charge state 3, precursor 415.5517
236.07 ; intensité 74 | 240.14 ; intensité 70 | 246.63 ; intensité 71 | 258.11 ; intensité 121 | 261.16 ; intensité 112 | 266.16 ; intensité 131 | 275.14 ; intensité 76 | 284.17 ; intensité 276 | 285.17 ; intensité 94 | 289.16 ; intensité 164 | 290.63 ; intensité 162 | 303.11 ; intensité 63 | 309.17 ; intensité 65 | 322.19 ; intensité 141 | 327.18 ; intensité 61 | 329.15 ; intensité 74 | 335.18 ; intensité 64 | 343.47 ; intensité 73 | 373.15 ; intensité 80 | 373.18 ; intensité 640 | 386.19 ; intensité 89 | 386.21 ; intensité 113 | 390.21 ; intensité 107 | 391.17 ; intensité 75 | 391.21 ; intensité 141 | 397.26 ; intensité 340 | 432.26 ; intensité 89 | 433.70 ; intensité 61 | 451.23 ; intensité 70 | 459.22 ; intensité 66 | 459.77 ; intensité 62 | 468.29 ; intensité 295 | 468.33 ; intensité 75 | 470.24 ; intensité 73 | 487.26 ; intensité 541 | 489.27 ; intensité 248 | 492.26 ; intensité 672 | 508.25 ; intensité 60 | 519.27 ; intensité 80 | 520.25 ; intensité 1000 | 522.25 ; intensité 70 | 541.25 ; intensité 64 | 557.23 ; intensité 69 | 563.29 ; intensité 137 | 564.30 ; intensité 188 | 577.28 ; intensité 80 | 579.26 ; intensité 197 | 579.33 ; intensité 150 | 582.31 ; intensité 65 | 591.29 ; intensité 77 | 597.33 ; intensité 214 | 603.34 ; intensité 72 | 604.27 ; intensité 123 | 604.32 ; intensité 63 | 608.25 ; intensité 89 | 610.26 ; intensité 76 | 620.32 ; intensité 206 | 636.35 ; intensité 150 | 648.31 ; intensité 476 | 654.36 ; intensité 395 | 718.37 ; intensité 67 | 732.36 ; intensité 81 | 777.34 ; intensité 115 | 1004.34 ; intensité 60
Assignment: TRDFAGEAIHK (0.50); else TRDFAGEALHK (0.50)
Mass alone cannot separate the I and L versions.
Observed mass: 1243.633 Da
Matched peaks under the best match: b2-H2O 240.14, y2-H2O 266.16, y2 284.17, int AIH 322.19, int AGEA 329.15, b3 373.18, y3 397.26, int EAIH 451.23, y4 468.29, a4 492.26, b4 520.25, b10-NH3^2 541.25, y10-H2O^2 563.29, y5-H2O 579.33, b5 591.29, y5 597.33, y6-H2O 636.35, b6 648.31, y6 654.36

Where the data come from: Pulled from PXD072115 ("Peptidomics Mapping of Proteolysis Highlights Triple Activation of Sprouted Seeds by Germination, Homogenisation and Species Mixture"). MS/MS acquired on timsTOF Pro.